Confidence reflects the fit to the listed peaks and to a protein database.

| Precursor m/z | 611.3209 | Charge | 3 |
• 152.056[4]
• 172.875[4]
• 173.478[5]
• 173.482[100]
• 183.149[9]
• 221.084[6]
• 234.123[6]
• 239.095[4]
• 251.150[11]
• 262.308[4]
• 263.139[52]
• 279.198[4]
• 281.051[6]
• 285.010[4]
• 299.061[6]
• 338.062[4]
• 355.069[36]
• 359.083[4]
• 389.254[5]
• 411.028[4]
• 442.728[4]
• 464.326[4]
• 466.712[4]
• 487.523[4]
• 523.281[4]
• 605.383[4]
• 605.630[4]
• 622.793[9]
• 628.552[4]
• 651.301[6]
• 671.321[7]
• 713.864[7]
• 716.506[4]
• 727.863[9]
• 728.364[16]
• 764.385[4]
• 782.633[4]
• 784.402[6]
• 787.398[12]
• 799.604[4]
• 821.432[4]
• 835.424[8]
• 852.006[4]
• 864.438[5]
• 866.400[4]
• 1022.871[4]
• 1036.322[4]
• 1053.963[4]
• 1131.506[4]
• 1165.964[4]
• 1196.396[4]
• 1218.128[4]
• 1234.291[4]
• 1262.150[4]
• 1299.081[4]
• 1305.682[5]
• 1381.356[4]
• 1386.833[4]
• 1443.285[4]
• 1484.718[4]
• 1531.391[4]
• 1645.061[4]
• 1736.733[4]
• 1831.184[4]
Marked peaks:
m/z 651.301: y5+
m/z 764.385: y6+
m/z 835.424: y7+
m/z 523.281: y9++
m/z 389.254: b3+
m/z 787.398: b7+
m/z 442.728: b8++
Match: KLFPDADPLAIDLM[Oxidation]EK, 90%
Molecular formula: C83H134N18O26S | Bonds covered: 6 of 15 | Source protein: Mitogen-activated protein kinase (CHLRE_12g508900v5, A8IKD6) | Organism: Chlamydomonas reinhardtii

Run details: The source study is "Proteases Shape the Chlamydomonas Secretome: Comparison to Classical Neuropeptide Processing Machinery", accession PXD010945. The biological source of the sample is Chlamydomonas reinhardtii. Recorded for this sample: material: soluble secretome of mating gametes; extract: SDS-PAGE gel slice, tryptic digest. The enzyme used for digestion was trypsin. Which instrument and fragmentation? Orbitrap Fusion and HCD.